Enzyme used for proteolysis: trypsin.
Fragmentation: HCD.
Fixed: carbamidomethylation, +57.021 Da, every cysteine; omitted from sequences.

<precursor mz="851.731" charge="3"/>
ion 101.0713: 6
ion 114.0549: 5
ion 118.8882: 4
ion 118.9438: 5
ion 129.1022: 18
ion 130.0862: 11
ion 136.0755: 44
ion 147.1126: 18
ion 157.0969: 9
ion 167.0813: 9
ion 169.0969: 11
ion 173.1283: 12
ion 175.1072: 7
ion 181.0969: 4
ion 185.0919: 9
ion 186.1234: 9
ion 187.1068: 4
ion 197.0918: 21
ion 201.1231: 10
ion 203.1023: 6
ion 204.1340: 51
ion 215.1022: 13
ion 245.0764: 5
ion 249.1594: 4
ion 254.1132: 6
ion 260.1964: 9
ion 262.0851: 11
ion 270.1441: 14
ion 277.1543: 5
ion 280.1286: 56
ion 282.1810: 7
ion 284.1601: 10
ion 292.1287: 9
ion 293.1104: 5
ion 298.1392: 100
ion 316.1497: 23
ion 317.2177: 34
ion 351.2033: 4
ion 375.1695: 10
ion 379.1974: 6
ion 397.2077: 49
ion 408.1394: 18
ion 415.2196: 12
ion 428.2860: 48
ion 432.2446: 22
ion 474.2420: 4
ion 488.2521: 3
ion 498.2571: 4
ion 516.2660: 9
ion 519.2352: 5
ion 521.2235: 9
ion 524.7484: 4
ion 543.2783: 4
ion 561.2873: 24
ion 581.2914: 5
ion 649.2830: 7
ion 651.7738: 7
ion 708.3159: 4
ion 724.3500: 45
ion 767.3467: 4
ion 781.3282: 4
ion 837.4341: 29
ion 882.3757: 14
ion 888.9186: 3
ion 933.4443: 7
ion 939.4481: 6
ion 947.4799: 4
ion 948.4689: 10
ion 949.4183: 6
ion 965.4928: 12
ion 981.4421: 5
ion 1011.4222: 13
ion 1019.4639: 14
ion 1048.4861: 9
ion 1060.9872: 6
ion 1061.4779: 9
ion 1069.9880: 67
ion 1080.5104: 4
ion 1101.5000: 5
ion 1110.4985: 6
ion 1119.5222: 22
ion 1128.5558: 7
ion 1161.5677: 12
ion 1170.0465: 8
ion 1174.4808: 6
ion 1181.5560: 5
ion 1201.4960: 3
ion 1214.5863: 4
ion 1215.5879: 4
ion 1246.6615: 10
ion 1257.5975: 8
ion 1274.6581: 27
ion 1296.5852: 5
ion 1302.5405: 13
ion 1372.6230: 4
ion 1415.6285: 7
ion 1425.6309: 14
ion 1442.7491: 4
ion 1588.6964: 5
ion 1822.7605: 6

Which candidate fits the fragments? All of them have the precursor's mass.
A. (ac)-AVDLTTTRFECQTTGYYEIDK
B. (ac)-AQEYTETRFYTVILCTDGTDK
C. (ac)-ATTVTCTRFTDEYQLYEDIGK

The answer is C. Totals of matched b and y ions: 2 for A, 3 for B and 29 for C.

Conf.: confident, 99%
Identified fragments:
Imm-Q: 101.0713
b1: 114.0549
y1-18: 129.1022
y1-17: 130.0862
Imm-Y: 136.0755
y1: 147.1126
int TV-28: 173.1283
int TT-28: 175.1072
int TT-18: 185.0919
y2-18: 186.1234
a2: 187.1068
b2-18: 197.0918
int TV: 201.1231
int TT: 203.1023
y2: 204.1340
b2: 215.1022
int DE: 245.0764
int LY-28: 249.1594
int TC: 262.0851
int LY: 277.1543
int YQ: 292.1287
int EY: 293.1104
b3-18: 298.1392
b3: 316.1497
y3: 317.2177
b4-18: 397.2077
int DEY: 408.1394
b4: 415.2196
y4: 432.2446
y8-18^2: 474.2420
b5-18: 498.2571
b5: 516.2660
int TCTR: 519.2352
int LYED: 521.2235
y5-18: 543.2783
y5: 561.2873
y6: 724.3500
y7: 837.4341
y14^2: 888.9186
b8: 933.4443
y15^2: 939.4481
y8-18: 947.4799
y8-17: 948.4689
y8: 965.4928
y16^2: 1019.4639
y17-18^2: 1060.9872
b17^2: 1061.4779
y17^2: 1069.9880
b9: 1080.5104
y18^2: 1119.5222
y9: 1128.5558
y19^2: 1170.0465
b10: 1181.5560
y10: 1257.5975
b11: 1296.5852
y11: 1372.6230
b12: 1425.6309
b13: 1588.6964
Further peaks fit a co-eluting peptide: RFGLEGCEVLIPALK, 2+, precursor 851.47. Ions: y2 260.1964, y4 428.2860, b8 949.4183, b9 1048.4861, b10 1161.5677, b11 1274.6581, b13 1442.7491